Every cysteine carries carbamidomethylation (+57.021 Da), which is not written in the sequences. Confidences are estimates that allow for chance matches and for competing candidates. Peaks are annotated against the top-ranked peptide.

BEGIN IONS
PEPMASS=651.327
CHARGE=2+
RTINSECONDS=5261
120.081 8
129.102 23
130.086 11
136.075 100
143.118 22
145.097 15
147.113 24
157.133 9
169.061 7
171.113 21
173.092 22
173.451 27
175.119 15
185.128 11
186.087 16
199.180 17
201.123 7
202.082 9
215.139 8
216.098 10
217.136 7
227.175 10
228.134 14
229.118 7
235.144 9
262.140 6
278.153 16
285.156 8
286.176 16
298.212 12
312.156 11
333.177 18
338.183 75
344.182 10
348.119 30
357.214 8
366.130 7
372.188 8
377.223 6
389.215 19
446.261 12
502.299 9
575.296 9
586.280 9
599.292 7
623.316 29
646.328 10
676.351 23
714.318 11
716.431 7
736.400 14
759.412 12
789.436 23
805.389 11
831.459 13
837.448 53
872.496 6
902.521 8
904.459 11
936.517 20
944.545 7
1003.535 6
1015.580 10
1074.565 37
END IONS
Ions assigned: 175.12 is y(1) +R, 338.18 is y(2) +Y, 623.32 is y(5) +GLD, 736.40 is y(6) +L, 837.45 is y(7) +T, 936.52 is y(8) +V, 366.13 is b(3) +DSY, 348.12 is b(3)-H2O, 136.08 is Imm-Y
First choice: DSYVTLGLDYR
Reliability: strong, 90%
Mods: none | Molecular formula: C58H88N14O20 | Intensity explained: 33% | Bond coverage: 6 of 10 | Neutral mass: 1300.639 Da | Order taken from the database: D1-Y3, G7-D9
Another precursor seems to contribute: TAIAIDTIINQK/2 at m/z 650.88, with 147.11 is y(1), 173.09 is b(2), 286.18 is b(3), 357.21 is b(4), 389.22 is y(3), 502.30 is y(4), 716.43 is y(6), 831.46 is y(7), 944.55 is y(8), 1015.58 is y(9)

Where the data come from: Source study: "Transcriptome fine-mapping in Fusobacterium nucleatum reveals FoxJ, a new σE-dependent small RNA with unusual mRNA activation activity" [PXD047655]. This sample is of Fusobacterium nucleatum subsp. nucleatum ATCC 23726 origin. The sample: strain: ATCC 23726; material: cells; genome: NZ_CP028109.1. The digest was prepared with trypsin. Precursors were fragmented using HCD; instrument: Orbitrap Fusion.